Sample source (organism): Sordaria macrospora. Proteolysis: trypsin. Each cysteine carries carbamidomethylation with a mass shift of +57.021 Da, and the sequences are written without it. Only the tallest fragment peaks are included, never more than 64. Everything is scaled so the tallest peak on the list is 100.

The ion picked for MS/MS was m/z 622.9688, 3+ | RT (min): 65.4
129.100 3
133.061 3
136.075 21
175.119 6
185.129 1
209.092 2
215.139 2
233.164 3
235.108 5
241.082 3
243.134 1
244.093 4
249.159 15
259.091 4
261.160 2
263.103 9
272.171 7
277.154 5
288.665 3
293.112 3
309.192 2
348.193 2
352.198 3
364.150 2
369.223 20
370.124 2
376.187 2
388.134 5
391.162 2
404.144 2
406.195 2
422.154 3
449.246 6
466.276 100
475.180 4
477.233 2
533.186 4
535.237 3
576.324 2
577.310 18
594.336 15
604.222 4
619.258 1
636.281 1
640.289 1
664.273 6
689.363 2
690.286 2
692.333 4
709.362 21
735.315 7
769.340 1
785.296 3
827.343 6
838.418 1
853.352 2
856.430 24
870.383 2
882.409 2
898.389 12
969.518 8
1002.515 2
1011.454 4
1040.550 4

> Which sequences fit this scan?
YIEEEYALFDQPPPR
Confidence: 0.99

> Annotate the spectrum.
466.276 → y4+
856.430 → y7+
709.362 → y6+
136.075 → imm Y
369.223 → y3+
577.310 → y5-NH3+
594.336 → y5+
249.159 → a2+
898.389 → b7+
263.103 → int(FD)
969.518 → y8+
272.171 → y2+
175.119 → y1+
664.273 → b5+
449.246 → y4-NH3+
827.343 → b6+
388.134 → int(EEE)
235.108 → int(YA)
277.154 → b2+
1011.454 → b8+
259.091 → int(EE)
1040.550 → y9+
692.333 → y6-NH3+
244.093 → int(DQ)
352.198 → y3-NH3+
293.112 → int(EY)
422.154 → int(EEY)
535.237 → b4+
233.164 → int(LF-CO)
241.082 → int(EE-H2O)
261.160 → int(LF)
404.144 → int(EEY-H2O)
391.162 → int(FDQ)
364.150 → int(EYA)
215.139 → int(IE-CO)
370.124 → int(EEE-H2O)
870.383 → a7+
376.187 → int(LFD)
348.193 → int(YAL)
477.233 → int(EYAL)
406.195 → b3+
636.281 → a5+
243.134 → int(IE)
185.129 → int(AL)
838.418 → y7-H2O+

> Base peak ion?
The peak at m/z 466.276 belongs to y4+, i.e. the last 4 residues (PPPR), charge 1+.

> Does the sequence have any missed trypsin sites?
No missed sites.

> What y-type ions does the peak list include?
y1, y2, y3, y4, y5, y6, y7, y8 and y9.

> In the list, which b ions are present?
b2, b3, b4, b5, b6, b7 and b8.